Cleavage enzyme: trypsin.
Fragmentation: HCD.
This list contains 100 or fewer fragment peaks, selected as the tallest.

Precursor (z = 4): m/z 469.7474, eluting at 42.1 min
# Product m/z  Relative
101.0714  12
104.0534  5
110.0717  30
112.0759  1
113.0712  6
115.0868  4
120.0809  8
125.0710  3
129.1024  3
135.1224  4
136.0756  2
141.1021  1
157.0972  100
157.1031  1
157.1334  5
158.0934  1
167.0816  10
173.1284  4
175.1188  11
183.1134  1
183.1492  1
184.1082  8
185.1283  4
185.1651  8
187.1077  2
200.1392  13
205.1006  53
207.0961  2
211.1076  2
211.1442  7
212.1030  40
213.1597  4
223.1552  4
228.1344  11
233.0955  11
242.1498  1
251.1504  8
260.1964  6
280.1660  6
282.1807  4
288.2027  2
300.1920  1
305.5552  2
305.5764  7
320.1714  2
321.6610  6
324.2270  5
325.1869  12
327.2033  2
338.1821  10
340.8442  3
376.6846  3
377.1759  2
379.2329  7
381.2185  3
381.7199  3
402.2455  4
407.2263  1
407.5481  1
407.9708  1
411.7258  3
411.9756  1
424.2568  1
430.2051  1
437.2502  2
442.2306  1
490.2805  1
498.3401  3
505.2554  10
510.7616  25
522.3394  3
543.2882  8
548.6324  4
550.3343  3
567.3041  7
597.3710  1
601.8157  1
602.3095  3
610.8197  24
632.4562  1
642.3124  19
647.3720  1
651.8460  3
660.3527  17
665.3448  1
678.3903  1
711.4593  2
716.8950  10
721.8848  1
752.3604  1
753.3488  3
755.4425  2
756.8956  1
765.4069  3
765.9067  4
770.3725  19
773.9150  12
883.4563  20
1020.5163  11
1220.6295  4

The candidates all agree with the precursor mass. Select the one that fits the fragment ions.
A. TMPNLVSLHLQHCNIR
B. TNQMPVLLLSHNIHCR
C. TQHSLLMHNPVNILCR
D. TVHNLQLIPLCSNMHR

A

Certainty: almost certain, 99%
Annotated peaks: 101.0714 = Q immonium; 104.0534 = M immonium; 110.0717 = H immonium; 158.0934 = y1-NH3; 175.1188 = y1; 184.1082 = int(PN-CO); 185.1651 = int(LV-CO); 187.1077 = int(VS); 200.1392 = int(NL-CO); 205.1006 = a2; 212.1030 = int(PN); 213.1597 = int(LV); 223.1552 = int(LH-CO); 228.1344 = int(NL); 233.0955 = b2; 242.1498 = int(LQ); 251.1504 = int(LH); 282.1807 = int(LVS-H2O); 288.2027 = y2; 300.1920 = int(LVS); 320.1714 = int(SLH-H2O); 321.6610 = y5²⁺; 325.1869 = int(PNL); 327.2033 = int(NLV); 338.1821 = int(SLH); 340.8442 = y8³⁺; 377.1759 = y6-NH3²⁺; 402.2455 = y3; 407.5481 = y10³⁺; 411.7258 = y14⁴⁺; 411.9756 = y14⁴⁺ iso1; 424.2568 = int(PNLV); 437.2502 = int(VSLH); 442.2306 = y7²⁺; 505.2554 = y4; 510.7616 = y8²⁺; 548.6324 = y14³⁺; 567.3041 = y9²⁺; 601.8157 = y10-H2O²⁺; 602.3095 = y10-NH3²⁺; 610.8197 = y10²⁺; 642.3124 = y5; 651.8460 = y11-NH3²⁺; 660.3527 = y11²⁺; 716.8950 = y12²⁺; 753.3488 = y6-NH3; 765.4069 = y13-NH3²⁺; 765.9067 = y13-NH3²⁺ iso1; 770.3725 = y6; 773.9150 = y13²⁺; 883.4563 = y7; 1020.5163 = y8; 1220.6295 = y10